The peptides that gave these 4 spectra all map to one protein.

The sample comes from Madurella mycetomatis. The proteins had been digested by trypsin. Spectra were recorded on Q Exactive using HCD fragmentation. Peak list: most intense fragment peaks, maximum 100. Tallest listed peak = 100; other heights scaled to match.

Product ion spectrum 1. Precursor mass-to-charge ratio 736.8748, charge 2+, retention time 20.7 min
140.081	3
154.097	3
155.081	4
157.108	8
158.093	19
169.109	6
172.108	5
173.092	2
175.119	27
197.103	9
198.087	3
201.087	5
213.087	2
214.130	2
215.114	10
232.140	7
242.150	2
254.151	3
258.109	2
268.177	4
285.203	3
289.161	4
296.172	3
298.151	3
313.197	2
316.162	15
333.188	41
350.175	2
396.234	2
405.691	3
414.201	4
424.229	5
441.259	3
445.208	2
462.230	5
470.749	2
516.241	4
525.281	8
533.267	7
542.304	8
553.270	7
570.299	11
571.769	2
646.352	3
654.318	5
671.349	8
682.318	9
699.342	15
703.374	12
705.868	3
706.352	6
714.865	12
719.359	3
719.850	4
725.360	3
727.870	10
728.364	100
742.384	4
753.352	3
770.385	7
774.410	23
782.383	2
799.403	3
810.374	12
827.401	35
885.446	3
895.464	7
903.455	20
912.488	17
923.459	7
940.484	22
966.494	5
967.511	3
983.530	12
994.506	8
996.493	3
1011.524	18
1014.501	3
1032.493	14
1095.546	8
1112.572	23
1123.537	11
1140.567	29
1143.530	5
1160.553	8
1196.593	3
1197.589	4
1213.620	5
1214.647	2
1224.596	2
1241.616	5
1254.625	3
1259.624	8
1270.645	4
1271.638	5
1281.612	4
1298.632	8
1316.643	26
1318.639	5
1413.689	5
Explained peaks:
y1 +R	175.119
y2 +G	232.140
y3 +T	333.188
y4 +E	462.230
y5 +A	533.267
y6 +L	646.352
y7 +G	703.374
y8 +A	774.410
y9 +E	903.455
y10 +E	1032.493
y11 +Q	1160.553
y12 +V	1259.624
y13 +G	1316.643
b2 +RG	214.130
b3 +V	313.197
b4 +Q	441.259
b5 +E	570.299
b6 +E	699.342
b7 +A	770.385
b8 +G	827.401
b8^2	414.201
b9 +L	940.484
b9^2	470.749
b10 +A	1011.524
b11 +E	1140.567
b12 +T	1241.616
b13 +G	1298.632
y1-18	157.108
y1-17	158.093
y2-17	215.114
y3-17	316.162
y4-17	445.208
y5-17	516.241
y9-18	885.446
y11-17	1143.530
b2-17	197.103
b3-17	296.172
b4-17	424.229
b5-17	553.270
b6-17	682.318
b7-17	753.352
b8-17	810.374
b8-17^2	405.691
b9-17	923.459
b11-17	1123.537
b12-17	1224.596
b13-17	1281.612
a3	285.203
a5	542.304
a6	671.349
a7	742.384
a8	799.403
a9	912.488
a10	983.530
a11	1112.572
a12	1213.620
a13	1270.645
precursor-18^2	727.870
precursor-17^2	728.364
internal EA-28	173.092
internal EA	201.087
internal AGL	242.150
internal QE	258.109
a13 isotope	1271.638
Best hit: RGVQEEAGLAETGR (firm)

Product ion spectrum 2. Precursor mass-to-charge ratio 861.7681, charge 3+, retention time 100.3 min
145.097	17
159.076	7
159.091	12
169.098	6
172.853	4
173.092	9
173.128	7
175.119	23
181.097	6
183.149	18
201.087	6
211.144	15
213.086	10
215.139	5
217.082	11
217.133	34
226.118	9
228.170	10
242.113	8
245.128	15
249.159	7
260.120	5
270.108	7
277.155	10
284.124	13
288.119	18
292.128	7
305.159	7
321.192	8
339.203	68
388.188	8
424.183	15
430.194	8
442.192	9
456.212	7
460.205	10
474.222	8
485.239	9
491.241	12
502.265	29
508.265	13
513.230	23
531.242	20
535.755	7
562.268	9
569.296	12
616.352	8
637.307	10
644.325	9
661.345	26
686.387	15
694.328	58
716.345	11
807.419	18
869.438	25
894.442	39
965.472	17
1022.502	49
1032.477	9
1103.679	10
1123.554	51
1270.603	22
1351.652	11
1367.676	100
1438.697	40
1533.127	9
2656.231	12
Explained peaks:
y1 +R	175.119
y3 +WF	508.265
y4 +E	637.307
y5 +G	694.328
y6 +I	807.419
y7 +S	894.442
y8 +A	965.472
y9 +G	1022.502
y10 +T	1123.554
y11 +F	1270.603
y12 +P	1367.676
y13 +A	1438.697
b2 +TA	173.092
b3 +S	260.120
b5 +EA	460.205
b6 +A	531.242
b9 +PLQ	869.438
y2-17	305.159
y3-17	491.241
b3-18	242.113
b5-18	442.192
b6-18	513.230
a2	145.097
internal AS	159.076
internal AP	169.098
internal PL-28	183.149
internal EA	201.087
internal PL	211.144
internal SE	217.082
internal PF-28	217.133
internal PF	245.128
internal YI-28	249.159
internal ASE-18	270.108
internal YI	277.155
internal ASE	288.119
internal QY	292.128
internal PLQ	339.203
internal PLQY	502.265
internal PLQYIA	686.387
imm(W)	159.091
Best hit: TASEAAPLQYIAPFTGASIGEWFR (firm)

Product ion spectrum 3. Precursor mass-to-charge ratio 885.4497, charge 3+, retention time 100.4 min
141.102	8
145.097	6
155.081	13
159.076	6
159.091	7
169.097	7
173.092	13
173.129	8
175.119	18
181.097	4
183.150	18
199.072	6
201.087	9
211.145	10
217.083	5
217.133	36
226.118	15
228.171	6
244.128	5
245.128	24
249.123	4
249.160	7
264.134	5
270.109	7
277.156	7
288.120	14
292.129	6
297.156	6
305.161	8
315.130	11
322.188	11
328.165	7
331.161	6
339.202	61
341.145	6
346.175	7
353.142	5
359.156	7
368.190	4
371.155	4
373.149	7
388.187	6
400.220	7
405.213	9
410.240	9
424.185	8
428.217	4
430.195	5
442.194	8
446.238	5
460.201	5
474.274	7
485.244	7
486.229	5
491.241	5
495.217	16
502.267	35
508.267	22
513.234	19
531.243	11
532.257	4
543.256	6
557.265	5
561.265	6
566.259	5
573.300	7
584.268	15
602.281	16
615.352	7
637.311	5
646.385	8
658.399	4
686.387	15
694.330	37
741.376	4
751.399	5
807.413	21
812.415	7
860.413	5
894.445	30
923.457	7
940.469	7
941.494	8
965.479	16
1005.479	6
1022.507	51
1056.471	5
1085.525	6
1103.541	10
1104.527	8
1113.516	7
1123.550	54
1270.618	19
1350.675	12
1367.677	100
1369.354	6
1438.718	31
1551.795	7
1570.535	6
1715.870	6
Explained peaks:
y1 +R	175.119
y2 +F	322.188
y3 +W	508.267
y4 +E	637.311
y5 +G	694.330
y6 +I	807.413
y7 +S	894.445
y8 +A	965.479
y9 +G	1022.507
y10 +T	1123.550
y11 +F	1270.618
y12 +P	1367.677
y13 +A	1438.718
y14 +I	1551.795
b2 +AT	173.092
b3 +A	244.128
b4 +S	331.161
b5 +E	460.201
b6 +A	531.243
b7 +A	602.281
b9 +PL	812.415
b10 +Q	940.469
b11 +Y	1103.541
y2-17	305.161
y3-17	491.241
y9-17	1005.479
b2-18	155.081
b3-18	226.118
b5-18	442.194
b6-18	513.234
b7-18	584.268
b10-17	923.457
b11-18	1085.525
a2	145.097
internal AP-28	141.102
internal AS	159.076
internal AP	169.097
internal PL-28	183.150
internal SE-18	199.072
internal EA	201.087
internal PL	211.145
internal SE	217.083
internal PF-28	217.133
internal PF	245.128
internal FT	249.123
internal YI-28	249.160
internal QY-28	264.134
internal ASE-18	270.109
internal YI	277.156
internal ASE	288.120
internal QY	292.129
internal PFT-18	328.165
internal PLQ	339.202
internal PFT	346.175
internal ASEA	359.156
internal GEW	373.149
internal LQY	405.213
internal APLQ	410.240
internal PLQY	502.267
internal PFTGAS	561.265
internal PLQYI	615.352
internal PLQYIA	686.387
imm(W)	159.091
Best hit: ATASEAAPLQYIAPFTGASIGEWFR (firm)

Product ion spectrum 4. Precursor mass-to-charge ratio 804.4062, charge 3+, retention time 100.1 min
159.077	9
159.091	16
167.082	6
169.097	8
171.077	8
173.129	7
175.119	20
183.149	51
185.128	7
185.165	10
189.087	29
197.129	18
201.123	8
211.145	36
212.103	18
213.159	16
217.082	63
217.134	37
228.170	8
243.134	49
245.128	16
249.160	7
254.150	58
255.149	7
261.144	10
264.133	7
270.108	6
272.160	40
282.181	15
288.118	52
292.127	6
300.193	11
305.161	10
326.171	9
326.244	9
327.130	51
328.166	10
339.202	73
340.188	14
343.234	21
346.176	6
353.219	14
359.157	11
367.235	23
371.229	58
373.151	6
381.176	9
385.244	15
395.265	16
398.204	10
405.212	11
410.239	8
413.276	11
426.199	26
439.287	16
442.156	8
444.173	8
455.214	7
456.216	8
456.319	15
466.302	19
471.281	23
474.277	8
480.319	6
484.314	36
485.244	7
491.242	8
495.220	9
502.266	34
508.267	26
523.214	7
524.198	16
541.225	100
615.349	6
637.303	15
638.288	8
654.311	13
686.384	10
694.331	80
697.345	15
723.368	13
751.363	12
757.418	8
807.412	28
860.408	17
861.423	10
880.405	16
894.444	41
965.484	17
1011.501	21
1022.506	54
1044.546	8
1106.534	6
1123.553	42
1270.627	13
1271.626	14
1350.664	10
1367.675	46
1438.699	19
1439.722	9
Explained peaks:
y1 +R	175.119
y3 +WF	508.267
y4 +E	637.303
y5 +G	694.331
y6 +I	807.412
y7 +S	894.444
y8 +A	965.484
y9 +G	1022.506
y10 +T	1123.553
y11 +F	1270.627
y12 +P	1367.675
y13 +A	1438.699
b2 +SE	217.082
b3 +A	288.118
b4 +A	359.157
b5 +P	456.216
b7 +LQ	697.345
b8 +Y	860.408
b10 +IA	1044.546
y2-17	305.161
y3-17	491.242
y10-17	1106.534
y12-17	1350.664
b3-18	270.108
b12-17	1271.626
a2	189.087
internal ASI-18	254.150
internal ASI	272.160
internal APL	282.181
internal PFT-18	328.166
internal PLQ	339.202
internal PFT	346.176
internal AAPL	353.219
internal GEW	373.151
internal LQY	405.212
internal APLQ	410.239
internal PLQY	502.266
internal PLQYI	615.349
internal PLQYIA	686.384
imm(W)	159.091
Best hit: SEAAPLQYIAPFTGASIGEWFR (firm)

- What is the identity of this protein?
  ATP synthase subunit alpha (MMYC01_208904, A0A175VRU2).

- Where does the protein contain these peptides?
  RGVQEEAGLAETGR (59-72), ATASEAAPLQYIAPFTGASIGEWFR (276-300), TASEAAPLQYIAPFTGASIGEWFR (277-300), SEAAPLQYIAPFTGASIGEWFR (279-300).

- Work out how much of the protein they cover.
  covered=39; length=552 residues; coverage=7%